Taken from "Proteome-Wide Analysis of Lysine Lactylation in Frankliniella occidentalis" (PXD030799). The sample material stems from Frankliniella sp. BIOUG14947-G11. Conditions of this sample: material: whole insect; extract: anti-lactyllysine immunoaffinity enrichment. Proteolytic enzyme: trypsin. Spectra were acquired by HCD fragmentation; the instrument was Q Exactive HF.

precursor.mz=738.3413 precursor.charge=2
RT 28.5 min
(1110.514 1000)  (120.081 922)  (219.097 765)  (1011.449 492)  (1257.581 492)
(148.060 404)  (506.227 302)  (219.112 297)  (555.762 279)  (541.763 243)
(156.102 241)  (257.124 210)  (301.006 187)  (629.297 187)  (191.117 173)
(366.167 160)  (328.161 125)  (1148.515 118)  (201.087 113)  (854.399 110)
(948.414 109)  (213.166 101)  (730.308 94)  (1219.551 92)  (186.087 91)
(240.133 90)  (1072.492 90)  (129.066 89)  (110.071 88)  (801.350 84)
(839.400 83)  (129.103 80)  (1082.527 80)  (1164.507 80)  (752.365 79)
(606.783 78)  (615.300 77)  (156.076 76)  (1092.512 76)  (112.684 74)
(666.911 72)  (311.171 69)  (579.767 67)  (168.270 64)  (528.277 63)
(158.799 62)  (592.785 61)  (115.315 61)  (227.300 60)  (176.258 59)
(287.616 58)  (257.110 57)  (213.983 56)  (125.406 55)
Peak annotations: {"y1 +E": 148.060, "y2 +A": 219.097, "y3 +F": 366.167, "y9": 948.414, "y10 +K(+72.02)": 1148.515, "y11 +A": 1219.551, "b2 +AG": 129.066, "b3 +Q": 257.124, "b4 +A": 328.161, "b5 +K(+72.02)": 528.277, "b7 +SH": 752.365, "b8 +S": 839.400, "b10 +GD": 1011.449, "b10²⁺": 506.227, "b11 +V": 1110.514, "b11²⁺": 555.762, "b12 +F": 1257.581, "b12²⁺": 629.297, "y2-H2O": 201.087, "b11-H2O": 1092.512, "a11": 1082.527, "int GQ": 186.087, "int FA-CO": 191.117, "int FA": 219.112, "immonium H": 110.071, "immonium F": 120.081}
Candidate: AGQAK(+72.02)SHSGDVFAE [fairly confident]
Calculated mass: 1474.6688 Da; Precursor mass error: -0.5 ppm; Intensity explained: 73%; Observed mass: 1474.668 Da; Cleavage: one end was not made by the enzyme; Order not shown by the fragments: A1-G2, S6-H7, G9-D10